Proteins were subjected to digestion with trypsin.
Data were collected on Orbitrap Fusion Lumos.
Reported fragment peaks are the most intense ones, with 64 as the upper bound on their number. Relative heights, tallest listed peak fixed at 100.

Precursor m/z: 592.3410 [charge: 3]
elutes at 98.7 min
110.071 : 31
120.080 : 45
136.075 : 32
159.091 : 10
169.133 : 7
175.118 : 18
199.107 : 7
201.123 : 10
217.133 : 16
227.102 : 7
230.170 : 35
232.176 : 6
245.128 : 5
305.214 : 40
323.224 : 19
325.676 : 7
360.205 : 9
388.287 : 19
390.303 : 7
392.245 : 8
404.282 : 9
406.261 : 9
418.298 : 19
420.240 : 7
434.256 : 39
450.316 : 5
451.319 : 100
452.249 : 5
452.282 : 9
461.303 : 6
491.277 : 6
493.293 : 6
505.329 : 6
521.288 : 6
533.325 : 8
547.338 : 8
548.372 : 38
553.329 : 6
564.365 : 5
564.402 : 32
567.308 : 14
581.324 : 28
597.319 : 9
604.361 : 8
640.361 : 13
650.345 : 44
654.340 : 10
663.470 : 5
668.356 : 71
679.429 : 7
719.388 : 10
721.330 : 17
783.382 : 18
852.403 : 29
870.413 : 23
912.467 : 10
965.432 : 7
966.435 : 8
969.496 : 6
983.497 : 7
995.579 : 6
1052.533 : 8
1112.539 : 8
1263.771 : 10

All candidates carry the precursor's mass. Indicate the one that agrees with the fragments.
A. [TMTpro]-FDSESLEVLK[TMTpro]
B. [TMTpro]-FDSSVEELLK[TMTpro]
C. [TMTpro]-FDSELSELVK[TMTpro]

Choice A ([TMTpro]-FDSESLEVLK[TMTpro]). Ion matches (b and y): 10 for A, 6 for B and 8 for C.

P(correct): 0.99
Assignments: Imm-F (120.080); tag ion (305.214); y1+ (451.319); b1+ (452.282); y2+ (564.402); b2+ (567.308); b3+ (654.340); y3+ (663.470); b4+ (783.382); b5-H2O+ (852.403); b5+ (870.413); b6+ (983.497); b7+ (1112.539)